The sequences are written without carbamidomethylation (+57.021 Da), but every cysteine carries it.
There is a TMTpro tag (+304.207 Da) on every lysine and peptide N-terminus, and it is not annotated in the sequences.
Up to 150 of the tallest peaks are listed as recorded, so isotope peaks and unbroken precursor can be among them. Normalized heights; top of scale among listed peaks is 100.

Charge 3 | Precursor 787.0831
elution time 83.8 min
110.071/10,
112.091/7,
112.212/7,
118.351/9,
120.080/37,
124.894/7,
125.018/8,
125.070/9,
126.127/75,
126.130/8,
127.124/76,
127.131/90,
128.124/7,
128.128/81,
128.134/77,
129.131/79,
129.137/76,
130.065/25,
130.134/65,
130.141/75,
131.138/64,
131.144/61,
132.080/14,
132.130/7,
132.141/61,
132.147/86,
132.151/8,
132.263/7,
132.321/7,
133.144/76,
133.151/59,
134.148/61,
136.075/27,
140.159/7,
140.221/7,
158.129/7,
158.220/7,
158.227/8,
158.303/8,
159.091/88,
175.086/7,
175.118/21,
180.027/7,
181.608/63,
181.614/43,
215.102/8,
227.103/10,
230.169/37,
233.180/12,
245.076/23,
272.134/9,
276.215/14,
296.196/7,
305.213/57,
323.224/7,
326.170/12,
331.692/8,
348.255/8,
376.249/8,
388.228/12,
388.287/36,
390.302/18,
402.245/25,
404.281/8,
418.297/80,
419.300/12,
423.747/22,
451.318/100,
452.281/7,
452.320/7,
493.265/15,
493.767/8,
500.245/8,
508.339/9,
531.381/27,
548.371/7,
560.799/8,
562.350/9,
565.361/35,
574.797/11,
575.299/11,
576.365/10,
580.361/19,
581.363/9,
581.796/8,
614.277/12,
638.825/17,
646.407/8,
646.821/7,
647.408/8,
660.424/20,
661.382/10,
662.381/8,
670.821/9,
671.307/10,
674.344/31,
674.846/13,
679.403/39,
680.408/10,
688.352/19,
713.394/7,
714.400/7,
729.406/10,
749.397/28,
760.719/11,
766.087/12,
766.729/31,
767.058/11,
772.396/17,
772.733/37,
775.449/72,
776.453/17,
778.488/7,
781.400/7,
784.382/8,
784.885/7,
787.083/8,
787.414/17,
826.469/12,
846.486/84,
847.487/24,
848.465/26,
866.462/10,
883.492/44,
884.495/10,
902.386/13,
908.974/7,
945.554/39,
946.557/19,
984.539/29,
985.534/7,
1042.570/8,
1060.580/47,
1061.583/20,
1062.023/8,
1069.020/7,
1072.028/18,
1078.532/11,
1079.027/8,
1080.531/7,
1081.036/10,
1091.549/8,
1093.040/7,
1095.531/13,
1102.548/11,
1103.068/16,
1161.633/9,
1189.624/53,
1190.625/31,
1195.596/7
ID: ILEDAVDEWTGFNNK 99%
Molecular formula: C94[13C]14H165N21[15N]4O33 | Share of listed intensity explained: 66% | Backbone bonds with an ion: 14 of 14 | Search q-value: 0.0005 | Organism: Homo sapiens | Residues the ladder does not order: none
Ion assignments: imm. F at 120.080; reporter at 126.127; reporter at 126.130; reporter at 127.124; reporter at 127.131; reporter at 128.124; reporter at 128.128; reporter at 128.134; reporter at 129.131; reporter at 129.137; reporter at 130.134; reporter at 130.141; reporter at 131.138; reporter at 131.144; reporter at 132.141; reporter at 132.147; reporter at 132.151; reporter at 133.144; reporter at 133.151; reporter at 134.148; imm. W at 159.091; internal VD at 215.102; internal ED at 245.076; cleaved tag at 305.213; y3-NH3++ at 331.692; a1 at 390.302; b1 at 418.297; b1 13C at 419.300; y1 at 451.318; y1 13C at 452.320; b2 at 531.381; y2 at 565.361; b3 at 660.424; y3 at 679.403; y3 13C at 680.408; b4 at 775.449; b4 13C at 776.453; prec-NH3+++ at 781.400; y11-NH3++ at 784.382; y11-NH3++ 13C at 784.885; prec+++ at 787.083; prec+++ 13C at 787.414; y4 at 826.469; b5 at 846.486; b5 13C at 847.487; y5-NH3 at 866.462; y5 at 883.492; y5 13C at 884.495; b6 at 945.554; b6 13C at 946.557; y6 at 984.539; y6 13C at 985.534; b7-H2O at 1042.570; b7 at 1060.580; b7 13C at 1061.583; a8 at 1161.633; b8 at 1189.624; b8 13C at 1190.625

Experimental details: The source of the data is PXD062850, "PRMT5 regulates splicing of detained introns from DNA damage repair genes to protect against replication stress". This one is from Homo sapiens. Urea lysis, reduction and alkylation, chloroform-methanol precipitation, LysC/trypsin digestion, TMT labelling, basic pH reversed-phase fractionation (96 concatenated to 24, 12 analysed), LC-MS/MS on Orbitrap Eclipse. The sample: material: Merkel cell carcinoma cells. Digestion: trypsin. Recorded with HCD fragmentation (instrument: Orbitrap Eclipse).